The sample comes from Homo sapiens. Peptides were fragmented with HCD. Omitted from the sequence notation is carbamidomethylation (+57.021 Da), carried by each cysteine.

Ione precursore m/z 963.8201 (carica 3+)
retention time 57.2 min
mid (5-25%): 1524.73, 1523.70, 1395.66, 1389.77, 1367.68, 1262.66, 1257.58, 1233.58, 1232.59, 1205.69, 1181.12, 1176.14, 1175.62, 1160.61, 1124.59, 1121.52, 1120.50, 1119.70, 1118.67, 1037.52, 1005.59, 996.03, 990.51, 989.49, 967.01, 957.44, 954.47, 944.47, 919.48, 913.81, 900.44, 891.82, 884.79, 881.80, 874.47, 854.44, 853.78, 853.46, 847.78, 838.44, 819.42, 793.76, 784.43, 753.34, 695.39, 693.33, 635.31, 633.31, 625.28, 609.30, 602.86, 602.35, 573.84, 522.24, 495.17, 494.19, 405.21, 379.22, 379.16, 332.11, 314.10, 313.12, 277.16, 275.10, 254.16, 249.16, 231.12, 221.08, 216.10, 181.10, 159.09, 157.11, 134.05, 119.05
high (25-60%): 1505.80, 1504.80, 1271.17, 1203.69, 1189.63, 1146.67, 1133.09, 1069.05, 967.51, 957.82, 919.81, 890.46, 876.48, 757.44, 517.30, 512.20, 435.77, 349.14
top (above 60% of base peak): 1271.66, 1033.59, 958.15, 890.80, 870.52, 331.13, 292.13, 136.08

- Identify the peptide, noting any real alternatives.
  RPFGVSLLYIGWDKHYGFQLYQSD (0.99)

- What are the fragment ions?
  * 134.05 = y1
* 136.08 = Y immonium
* 159.09 = W immonium
* 216.10 = int. QS
* 221.08 = y2
* 249.16 = int. LY-CO
* 254.16 = b2
* 277.16 = int. LY
* 292.13 = int. YQ
* 331.13 = y3-H2O
* 332.11 = y3-NH3
* 349.14 = y3
* 379.16 = int. YQS
* 379.22 = b7^2+
* 405.21 = int. QLY
* 435.77 = b8^2+
* 494.19 = y4-H2O
* 495.17 = y4-NH3
* 512.20 = y4
* 517.30 = b9^2+
* 573.84 = b10^2+
* 602.35 = b11^2+
* 602.86 = b11^2+ 13C
* 625.28 = y5
* 693.33 = y11^2+
* 695.39 = b12^2+
* 753.34 = y6
* 757.44 = b7
* 870.52 = b8
* 876.48 = b15-H2O^2+
* 957.44 = y8
* 957.82 = prec-H2O^3+
* 958.15 = prec-NH3^3+
* 967.01 = b16^2+
* 967.51 = b16^2+ 13C
* 1005.59 = a9
* 1033.59 = b9
* 1069.05 = b18^2+
* 1118.67 = a10
* 1120.50 = y9
* 1133.09 = b19^2+
* 1146.67 = b10
* 1181.12 = b20-NH3^2+
* 1189.63 = b20^2+
* 1203.69 = b11
* 1262.66 = b21-NH3^2+
* 1271.17 = b21^2+
* 1271.66 = b21^2+ 13C
* 1389.77 = b12
* 1504.80 = b13
* 1505.80 = b13 13C

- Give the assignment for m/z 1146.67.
  m/z 1146.67 is due to b10, that is, the first 10 residues (RPFGVSLLYI), charge 1+.

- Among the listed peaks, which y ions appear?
  y1, y2, y3, y4, y5, y6, y8, y9 and y11.

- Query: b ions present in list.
  b2, b7, b8, b9, b10, b11, b12, b13, b16, b18, b19, b20 and b21.